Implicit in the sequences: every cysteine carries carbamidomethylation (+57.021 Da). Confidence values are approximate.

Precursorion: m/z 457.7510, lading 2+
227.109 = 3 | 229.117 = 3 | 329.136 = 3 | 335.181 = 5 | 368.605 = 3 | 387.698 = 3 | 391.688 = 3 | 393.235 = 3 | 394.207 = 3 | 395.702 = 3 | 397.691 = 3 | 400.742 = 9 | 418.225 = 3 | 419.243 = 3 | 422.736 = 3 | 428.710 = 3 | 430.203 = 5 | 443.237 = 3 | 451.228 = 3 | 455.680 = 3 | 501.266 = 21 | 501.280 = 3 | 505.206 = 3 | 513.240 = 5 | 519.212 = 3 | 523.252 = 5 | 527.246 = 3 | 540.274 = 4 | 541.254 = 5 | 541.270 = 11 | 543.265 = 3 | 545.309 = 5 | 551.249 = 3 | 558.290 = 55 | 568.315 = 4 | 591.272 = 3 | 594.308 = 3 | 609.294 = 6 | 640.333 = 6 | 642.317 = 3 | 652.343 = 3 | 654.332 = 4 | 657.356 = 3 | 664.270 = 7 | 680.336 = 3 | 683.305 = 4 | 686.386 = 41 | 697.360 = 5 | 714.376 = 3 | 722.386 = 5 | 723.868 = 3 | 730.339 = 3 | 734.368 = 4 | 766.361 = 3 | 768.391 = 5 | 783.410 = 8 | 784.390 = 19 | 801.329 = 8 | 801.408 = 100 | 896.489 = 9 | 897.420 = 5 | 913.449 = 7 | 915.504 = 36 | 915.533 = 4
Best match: IDKGPEQK, confident, 99%
Chemical formula: C39H67N11O14 | Calculated monoisotopic mass: 913.4869 Da | Precursor mass error: +0.6 ppm | Bonds covered: 6 of 7 | Residues the ladder does not order: P5-E6
Ions assigned:
- y7, 801.408
- y5, 558.290
- y6, 686.386
- y4, 501.266
- y7-NH3, 784.390
- y7-H2O, 783.410
- b6, 640.333
- b7, 768.391
- y6-NH3^2, 335.181
- y5-H2O, 540.274
- b2, 229.117

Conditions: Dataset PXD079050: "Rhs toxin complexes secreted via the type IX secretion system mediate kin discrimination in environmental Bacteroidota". Sampled organism(s): Chryseobacterium nematophagum. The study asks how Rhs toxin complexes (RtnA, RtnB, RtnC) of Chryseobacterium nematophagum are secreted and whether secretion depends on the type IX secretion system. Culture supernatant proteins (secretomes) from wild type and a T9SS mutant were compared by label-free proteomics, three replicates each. Recorded for this sample: material: culture supernatant (secreted proteins); time: overnight culture; extract: TCA precipitation. The proteins were cleaved with trypsin. Acquired on timsTOF HT.